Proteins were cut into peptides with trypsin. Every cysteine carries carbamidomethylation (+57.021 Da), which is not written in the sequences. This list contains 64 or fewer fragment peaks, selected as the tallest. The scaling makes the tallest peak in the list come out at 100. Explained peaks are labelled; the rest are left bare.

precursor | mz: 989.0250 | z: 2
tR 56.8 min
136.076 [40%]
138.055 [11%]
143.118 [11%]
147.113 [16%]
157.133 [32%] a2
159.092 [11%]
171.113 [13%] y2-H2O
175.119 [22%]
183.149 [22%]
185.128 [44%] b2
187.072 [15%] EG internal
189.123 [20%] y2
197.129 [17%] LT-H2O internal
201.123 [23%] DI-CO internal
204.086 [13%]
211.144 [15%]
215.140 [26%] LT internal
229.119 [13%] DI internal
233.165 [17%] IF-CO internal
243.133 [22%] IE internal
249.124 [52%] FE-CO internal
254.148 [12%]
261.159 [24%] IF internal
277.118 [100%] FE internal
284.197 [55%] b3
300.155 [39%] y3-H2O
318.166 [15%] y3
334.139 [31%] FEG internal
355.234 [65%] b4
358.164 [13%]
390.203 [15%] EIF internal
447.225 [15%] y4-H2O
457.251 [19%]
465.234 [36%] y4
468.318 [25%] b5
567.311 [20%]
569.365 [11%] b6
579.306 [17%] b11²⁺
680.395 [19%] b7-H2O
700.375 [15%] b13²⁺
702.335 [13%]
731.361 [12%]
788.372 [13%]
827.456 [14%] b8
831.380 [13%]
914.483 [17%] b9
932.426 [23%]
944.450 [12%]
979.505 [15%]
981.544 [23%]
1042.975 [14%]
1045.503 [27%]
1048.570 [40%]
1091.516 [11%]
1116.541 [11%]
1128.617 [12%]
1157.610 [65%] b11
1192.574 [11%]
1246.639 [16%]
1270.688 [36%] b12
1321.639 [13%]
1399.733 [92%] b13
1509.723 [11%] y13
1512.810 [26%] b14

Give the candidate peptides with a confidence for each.
1) AIVALTEESKDIEIFEGL | firm

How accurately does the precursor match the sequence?
m/z (calc) = 989.0250; error = 0.0 ppm.

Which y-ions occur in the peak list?
y2, y3, y4 and y13.

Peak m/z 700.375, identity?
The ion b13²⁺ gives the peak at m/z 700.375; it corresponds to the first 13 residues (AIVALTEESKDIE), charge 2+.